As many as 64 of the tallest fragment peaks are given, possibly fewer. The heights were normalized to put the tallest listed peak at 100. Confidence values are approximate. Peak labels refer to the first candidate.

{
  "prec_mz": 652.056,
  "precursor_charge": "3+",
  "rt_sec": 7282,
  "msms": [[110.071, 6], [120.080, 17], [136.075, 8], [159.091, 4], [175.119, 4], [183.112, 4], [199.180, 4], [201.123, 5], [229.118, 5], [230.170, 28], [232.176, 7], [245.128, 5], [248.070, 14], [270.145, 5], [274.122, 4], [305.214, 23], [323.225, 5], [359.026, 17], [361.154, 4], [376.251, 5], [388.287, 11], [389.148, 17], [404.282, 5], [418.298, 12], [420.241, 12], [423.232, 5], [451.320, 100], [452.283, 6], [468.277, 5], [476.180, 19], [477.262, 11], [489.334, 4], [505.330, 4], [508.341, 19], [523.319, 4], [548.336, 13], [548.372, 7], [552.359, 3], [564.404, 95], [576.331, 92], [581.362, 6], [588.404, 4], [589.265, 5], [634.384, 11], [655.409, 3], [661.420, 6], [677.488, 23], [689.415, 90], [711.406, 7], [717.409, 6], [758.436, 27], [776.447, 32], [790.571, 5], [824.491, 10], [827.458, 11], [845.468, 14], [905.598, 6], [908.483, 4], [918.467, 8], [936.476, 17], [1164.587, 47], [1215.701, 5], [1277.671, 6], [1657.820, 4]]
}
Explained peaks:
* 451.320 = y1
* 564.404 = y2
* 576.331 = b3
* 689.415 = b4
* 1164.587 = b8
* 776.447 = b5
* 758.436 = b5-H2O
* 305.214 = whole tag
* 677.488 = y3
* 476.180 = internal SC[+57.0215]LD
* 389.148 = internal C[+57.0215]LD
* 936.476 = b6
* 248.070 = internal SC[+57.0215]
* 548.336 = a3
* 420.241 = b1
* 477.262 = b2
* 918.467 = b6-H2O
* 661.420 = a4
* 1277.671 = b9
* 905.598 = y5
* 201.123 = internal IS
* 229.118 = internal LD
* 790.571 = y4
* 274.122 = internal C[+57.0215]L
* 183.112 = internal IS-H2O
* 361.154 = internal ISC[+57.0215]
* 908.483 = a6
Proposed peptide: [+304.2071]-DGVISC[+57.0215]LDLILK[+304.2071]
Match confidence: 0.99
Calculated monoisotopic mass: 1953.1466 Da
Explained intensity: 71%
Bond coverage: 11 of 11
Measured neutral mass: 1953.146 Da

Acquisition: The specimen is from Mus musculus. Conditions of this sample: material: chondrocytes; extract: total protein (unenriched); fraction: 11. Proteolysis: trypsin. The spectra were recorded on Orbitrap Fusion Lumos.